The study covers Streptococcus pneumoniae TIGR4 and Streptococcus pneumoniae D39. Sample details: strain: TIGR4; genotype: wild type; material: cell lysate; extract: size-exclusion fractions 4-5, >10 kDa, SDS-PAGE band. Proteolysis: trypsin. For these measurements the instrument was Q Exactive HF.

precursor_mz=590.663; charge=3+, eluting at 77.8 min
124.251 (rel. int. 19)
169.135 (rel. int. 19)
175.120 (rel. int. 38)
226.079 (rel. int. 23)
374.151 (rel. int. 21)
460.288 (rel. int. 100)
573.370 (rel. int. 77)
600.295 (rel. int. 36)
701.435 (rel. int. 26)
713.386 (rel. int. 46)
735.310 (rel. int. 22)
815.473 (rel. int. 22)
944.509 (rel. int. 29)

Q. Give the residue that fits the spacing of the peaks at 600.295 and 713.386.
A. The spacing of 113.091 matches leucine or isoleucine (L/I), whose residue mass is 113.084.

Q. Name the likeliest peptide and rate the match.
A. DKEVQLLENQLATLR
Confidence in the match: 0.99
Close rivals: none

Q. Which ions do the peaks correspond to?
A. y4 (460.288); y5 (573.370); b6 (713.386); y1 (175.120); b5 (600.295); y8 (944.509); y6 (701.435); y7 (815.473)

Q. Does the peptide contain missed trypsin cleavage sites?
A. Missed after K2; count 1.

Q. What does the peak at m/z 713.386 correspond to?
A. Identity of m/z 713.386: b6 - the first 6 residues (DKEVQL), charge 1+.